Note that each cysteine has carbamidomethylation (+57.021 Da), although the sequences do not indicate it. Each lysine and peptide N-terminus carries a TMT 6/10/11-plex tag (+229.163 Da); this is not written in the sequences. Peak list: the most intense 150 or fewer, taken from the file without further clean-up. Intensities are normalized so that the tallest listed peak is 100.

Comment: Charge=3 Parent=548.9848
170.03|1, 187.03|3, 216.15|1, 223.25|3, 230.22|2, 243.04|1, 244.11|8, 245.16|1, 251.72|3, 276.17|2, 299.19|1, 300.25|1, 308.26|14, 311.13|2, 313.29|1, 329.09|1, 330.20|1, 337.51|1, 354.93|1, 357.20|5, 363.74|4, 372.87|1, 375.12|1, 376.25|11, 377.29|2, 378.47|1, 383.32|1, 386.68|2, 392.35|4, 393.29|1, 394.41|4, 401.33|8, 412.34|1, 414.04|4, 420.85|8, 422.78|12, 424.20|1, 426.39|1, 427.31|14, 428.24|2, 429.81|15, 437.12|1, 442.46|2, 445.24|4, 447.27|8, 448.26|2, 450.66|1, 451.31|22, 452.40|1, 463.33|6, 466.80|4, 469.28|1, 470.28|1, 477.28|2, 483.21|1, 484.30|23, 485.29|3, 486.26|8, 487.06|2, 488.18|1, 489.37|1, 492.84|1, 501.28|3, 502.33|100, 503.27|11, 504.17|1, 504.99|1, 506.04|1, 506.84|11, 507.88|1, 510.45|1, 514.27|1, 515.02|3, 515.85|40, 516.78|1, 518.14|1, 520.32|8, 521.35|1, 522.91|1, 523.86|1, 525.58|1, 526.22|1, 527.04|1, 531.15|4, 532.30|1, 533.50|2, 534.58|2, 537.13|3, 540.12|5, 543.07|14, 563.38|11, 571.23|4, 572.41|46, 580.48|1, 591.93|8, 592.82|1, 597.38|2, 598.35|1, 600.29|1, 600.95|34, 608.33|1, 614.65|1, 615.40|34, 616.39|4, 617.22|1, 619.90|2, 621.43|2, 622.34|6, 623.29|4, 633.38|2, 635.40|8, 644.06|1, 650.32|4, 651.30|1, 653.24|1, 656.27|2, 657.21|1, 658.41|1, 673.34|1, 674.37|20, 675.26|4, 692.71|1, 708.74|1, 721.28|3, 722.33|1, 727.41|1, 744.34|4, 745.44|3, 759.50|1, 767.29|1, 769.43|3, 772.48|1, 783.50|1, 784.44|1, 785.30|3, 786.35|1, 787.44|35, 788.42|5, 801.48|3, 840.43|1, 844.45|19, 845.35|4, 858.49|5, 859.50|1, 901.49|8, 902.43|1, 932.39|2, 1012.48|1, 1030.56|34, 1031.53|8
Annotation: none made
ID: unknown

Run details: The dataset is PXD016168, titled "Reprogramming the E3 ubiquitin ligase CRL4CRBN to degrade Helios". Taxonomy: Homo sapiens. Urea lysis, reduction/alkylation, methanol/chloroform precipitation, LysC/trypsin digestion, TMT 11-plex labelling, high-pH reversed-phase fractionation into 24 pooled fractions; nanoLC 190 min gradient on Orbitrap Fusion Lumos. Conditions of this sample: run type: fraction series; strain: Jurkat; material: cells; health: T-cell acute lymphoblastic leukemia cell line; time: 4 hours; tmt channels: vehicle (DMSO) x3, ALV1 1 µM, ALV2 1 µM; fraction: 5. The sample was digested using trypsin. The mass spectrometer used was Orbitrap Fusion Lumos, with CID as the fragmentation method. Expect fragment mass errors of up to 0.5 m/z.